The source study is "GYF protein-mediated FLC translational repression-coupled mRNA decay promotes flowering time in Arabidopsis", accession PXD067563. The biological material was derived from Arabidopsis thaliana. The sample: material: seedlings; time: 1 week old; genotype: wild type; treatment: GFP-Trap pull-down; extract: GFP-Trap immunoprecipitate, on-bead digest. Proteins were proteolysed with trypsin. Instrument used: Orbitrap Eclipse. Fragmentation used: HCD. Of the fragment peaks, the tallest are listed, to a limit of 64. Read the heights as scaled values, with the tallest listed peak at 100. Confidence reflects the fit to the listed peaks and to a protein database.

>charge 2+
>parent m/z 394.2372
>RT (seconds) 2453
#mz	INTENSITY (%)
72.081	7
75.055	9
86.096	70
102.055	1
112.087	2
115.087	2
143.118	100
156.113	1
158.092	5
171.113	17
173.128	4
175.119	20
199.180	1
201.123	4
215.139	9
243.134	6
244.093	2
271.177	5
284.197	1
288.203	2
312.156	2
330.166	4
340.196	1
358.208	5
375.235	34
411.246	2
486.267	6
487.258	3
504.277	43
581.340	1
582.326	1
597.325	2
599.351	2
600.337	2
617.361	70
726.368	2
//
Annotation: a2+ at 143.12, y5+ at 617.36, imm L/I at 86.10, y4+ at 504.28, y3+ at 375.24, y1+ at 175.12, b2+ at 171.11, int LE-CO at 215.14, y4-H2O+ at 486.27, int LE at 243.13, y1-NH3+ at 158.09, y3-NH3+ at 358.21, y2-NH3+ at 271.18, int LES at 330.17, int SL at 201.12, int SL-CO at 173.13, y5-NH3+ at 600.34, y2+ at 288.20, int LES-H2O at 312.16, y5-H2O+ at 599.35, imm R-NH3 at 112.09, b3+ at 284.20, imm E at 102.06
Candidate: GILESLR
Assignment confidence: firm, 98%
Mods: none | Chemical formula: C34H62N10O11 | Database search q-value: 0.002 | Precursor neutral mass: 786.460 Da | Residues whose order the peaks leave open: G1-I2